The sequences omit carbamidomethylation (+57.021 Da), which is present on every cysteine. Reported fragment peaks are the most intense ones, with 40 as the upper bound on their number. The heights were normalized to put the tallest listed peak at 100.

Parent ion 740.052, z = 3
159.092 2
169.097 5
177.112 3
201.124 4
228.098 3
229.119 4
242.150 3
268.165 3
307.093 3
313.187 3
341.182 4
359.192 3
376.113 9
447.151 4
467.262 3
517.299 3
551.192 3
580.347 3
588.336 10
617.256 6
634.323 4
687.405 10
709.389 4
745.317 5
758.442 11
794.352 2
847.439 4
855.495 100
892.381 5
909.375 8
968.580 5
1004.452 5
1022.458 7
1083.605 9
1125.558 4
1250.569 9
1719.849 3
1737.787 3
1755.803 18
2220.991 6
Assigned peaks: 169.097: internal-PA, 201.124: internal-SI, 228.098: b3-H2O, 229.119: internal-DL, 242.150: internal-QL, 268.165: internal-PAV, 313.187: internal-AQL, 341.182: b4-H2O, 359.192: b4, 467.262: internal-PAVAQ, 517.299: y4, 551.192: internal-FQCD, 580.347: internal-PAVAQL, 588.336: y5, 634.323: b6, 687.405: y6, 758.442: y7, 794.352: b7, 855.495: y8, 909.375: b8, 968.580: y9, 1004.452: b9-H2O, 1022.458: b9, 1083.605: y10, 1250.569: b11
ID: ASSIFQCDLLDLPAVAQLEK
Match confidence: 99%
PTMs: only the fixed ones | Formula: C98H160N24O32S | Share of listed intensity explained: 74% | Backbone bonds with an ion: 12 of 19 | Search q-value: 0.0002 | Precursor neutral mass: 2217.134 Da

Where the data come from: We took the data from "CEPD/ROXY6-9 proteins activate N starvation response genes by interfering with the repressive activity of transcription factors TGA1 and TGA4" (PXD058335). The sample originates from Arabidopsis thaliana. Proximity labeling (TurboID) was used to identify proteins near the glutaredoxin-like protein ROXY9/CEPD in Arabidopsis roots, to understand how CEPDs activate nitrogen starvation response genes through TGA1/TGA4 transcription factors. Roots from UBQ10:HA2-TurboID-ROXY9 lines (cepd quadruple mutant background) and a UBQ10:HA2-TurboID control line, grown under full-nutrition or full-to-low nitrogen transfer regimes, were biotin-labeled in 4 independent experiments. Sample details: strain: Col-0; material: root; treatment: biotin 150 µM, 1 h; extract: streptavidin pull-down of biotinylated proteins. The peptides come from proteins digested with trypsin. What were the spectra measured on? Q Exactive HF. Peaks come from MaxQuant's processed lists, in which most multiply charged fragments are given as 1+.